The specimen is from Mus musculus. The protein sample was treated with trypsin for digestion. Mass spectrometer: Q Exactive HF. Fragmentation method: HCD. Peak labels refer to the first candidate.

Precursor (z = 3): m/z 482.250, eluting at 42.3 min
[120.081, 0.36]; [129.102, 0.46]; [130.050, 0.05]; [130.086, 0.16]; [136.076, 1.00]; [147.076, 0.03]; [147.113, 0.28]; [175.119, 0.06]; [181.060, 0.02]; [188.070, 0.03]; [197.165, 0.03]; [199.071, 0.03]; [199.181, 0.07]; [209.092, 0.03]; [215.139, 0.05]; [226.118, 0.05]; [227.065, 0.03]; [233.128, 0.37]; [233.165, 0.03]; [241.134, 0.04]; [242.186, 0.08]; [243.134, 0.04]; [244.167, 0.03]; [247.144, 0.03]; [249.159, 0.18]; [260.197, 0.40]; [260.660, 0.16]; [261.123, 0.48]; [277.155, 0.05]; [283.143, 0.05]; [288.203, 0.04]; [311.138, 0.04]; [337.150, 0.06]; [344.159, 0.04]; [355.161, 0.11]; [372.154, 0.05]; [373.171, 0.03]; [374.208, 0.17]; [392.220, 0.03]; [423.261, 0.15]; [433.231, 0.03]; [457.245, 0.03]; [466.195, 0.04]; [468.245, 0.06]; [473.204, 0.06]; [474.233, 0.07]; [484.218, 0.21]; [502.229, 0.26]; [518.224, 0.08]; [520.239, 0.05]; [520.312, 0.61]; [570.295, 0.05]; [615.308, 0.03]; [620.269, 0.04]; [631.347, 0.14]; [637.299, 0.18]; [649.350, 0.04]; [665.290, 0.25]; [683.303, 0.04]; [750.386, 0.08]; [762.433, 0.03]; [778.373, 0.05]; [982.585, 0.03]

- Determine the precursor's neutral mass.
  First m/z − 1.00728, then × 3: 1443.728 Da.

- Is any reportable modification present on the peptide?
  No modifications to list.

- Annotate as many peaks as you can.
  y1+ 147.11; y2+ 260.20; y3+ 423.26; y4+ 520.31; y4++ 260.66; y5+ 649.35; y6+ 762.43; b3+ 373.17; b4+ 520.24; b5+ 683.30; y1-H2O+ 129.10; y1-NH3+ 130.09; y2-H2O+ 242.19; y5-H2O+ 631.35; b2-H2O+ 227.07; b3-H2O+ 355.16; b4-H2O+ 502.23; b5-H2O+ 665.29; b6-H2O+ 778.37; int(LE-CO) 215.14; int(PY-CO) 233.13; int(LE) 243.13; int(YL-CO) 249.16; int(PY) 261.12; int(YL) 277.16; int(FY-CO) 283.14; int(FY) 311.14; int(PYL) 374.21; immonium F 120.08; immonium Y 136.08

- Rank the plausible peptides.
  EDKFYLEPYLK, almost certain, 99%

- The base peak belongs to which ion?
  m/z 136.076 is assigned as immonium Y, that is, the immonium ion of tyrosine.

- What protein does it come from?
  Cytochrome b-c1 complex subunit 7 (Uqcrb, Q9D855), residues 86 to 96.